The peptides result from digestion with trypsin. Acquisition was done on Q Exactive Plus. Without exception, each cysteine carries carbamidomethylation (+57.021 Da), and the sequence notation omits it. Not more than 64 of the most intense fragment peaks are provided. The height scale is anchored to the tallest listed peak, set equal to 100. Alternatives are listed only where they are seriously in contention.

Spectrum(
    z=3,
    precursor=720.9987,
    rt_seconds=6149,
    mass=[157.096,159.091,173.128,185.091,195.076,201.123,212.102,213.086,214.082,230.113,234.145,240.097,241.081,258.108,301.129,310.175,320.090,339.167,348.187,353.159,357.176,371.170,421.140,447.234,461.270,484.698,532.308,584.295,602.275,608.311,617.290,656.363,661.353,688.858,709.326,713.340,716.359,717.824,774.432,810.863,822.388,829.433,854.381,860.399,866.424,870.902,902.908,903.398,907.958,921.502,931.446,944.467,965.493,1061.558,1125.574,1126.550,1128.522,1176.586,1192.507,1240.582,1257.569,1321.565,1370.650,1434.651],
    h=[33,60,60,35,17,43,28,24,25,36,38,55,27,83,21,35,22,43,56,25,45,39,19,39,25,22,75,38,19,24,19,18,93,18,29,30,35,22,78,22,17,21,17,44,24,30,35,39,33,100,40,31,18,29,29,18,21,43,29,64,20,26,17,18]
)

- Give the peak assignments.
  b2 258.108; immonium W 159.091; b2-H2O 240.097; b3 357.176; y6 860.399; b3-H2O 339.167; y7 931.446; int. PSW 371.170; y3 447.234; y4 584.295; a2 230.113; y2 310.175; y14++ 902.908; y5 713.340; y9 1192.507; b6-H2O 709.326; b2-NH3 241.081; y10 1321.565; int. PSW-H2O 353.159; y11++ 717.824; y12++ 810.863; y9-CH4SO 1128.522; y10-CH4SO 1257.569; y14+++ 602.275; y11 1434.651; y13++ 854.381; y11-CH4SO 1370.650

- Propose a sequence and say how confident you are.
  QEVPSWLENM(+15.99)AFEHHYK - 0.99
Probably mixed in: VTDGM(+15.99)FLEALNSK, 2+, precursor 720.86. Ions: b2 201.123; y2 234.145; y3 348.187; y4 461.270; y5 532.308; y6 661.353; y7 774.432; y8 921.502; y11 1240.582